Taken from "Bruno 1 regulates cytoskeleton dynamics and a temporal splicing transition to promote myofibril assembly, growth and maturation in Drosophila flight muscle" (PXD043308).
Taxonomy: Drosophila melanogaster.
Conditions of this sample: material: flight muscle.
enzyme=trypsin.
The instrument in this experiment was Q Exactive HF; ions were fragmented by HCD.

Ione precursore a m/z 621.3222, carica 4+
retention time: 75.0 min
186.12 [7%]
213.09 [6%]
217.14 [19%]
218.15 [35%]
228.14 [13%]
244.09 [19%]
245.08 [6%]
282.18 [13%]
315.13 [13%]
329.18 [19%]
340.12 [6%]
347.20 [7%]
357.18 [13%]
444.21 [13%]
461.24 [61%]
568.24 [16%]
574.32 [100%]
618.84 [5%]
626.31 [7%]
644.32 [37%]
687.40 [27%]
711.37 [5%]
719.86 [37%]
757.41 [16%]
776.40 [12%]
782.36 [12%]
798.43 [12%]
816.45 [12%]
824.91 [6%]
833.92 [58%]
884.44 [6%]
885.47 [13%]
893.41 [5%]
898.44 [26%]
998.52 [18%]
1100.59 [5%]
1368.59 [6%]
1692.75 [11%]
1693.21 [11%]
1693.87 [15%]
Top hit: K[Carbamidomethyl]LESELQTLHSDLDELLNEAK
Estimated probability: 65%
Close rivals: [Carbamidomethyl]-KLESELQTLHSDLDELLNEAK 20%
Localization is not certain.
Neutral mass: 2481.260 Da
Assigned peaks for the first candidate: 218.15 is y2, 228.14 is internal-LN, 244.09 is internal-NE, 245.08 is internal-DE, 282.18 is b2-17, 315.13 is internal-NEA, 329.18 is y3-18, 340.12 is internal-HSD, 347.20 is y3, 357.18 is internal-LNE, 444.21 is y4-17, 461.24 is y4, 574.32 is y5, 618.84 is b10^2+, 626.31 is b5-18, 644.32 is b5, 687.40 is y6, 719.86 is b12^2+, 757.41 is b6, 776.40 is b13^2+, 798.43 is y7-18, 816.45 is y7, 824.91 is b14-18^2+, 833.92 is b14^2+, 885.47 is b7, 898.44 is b15^2+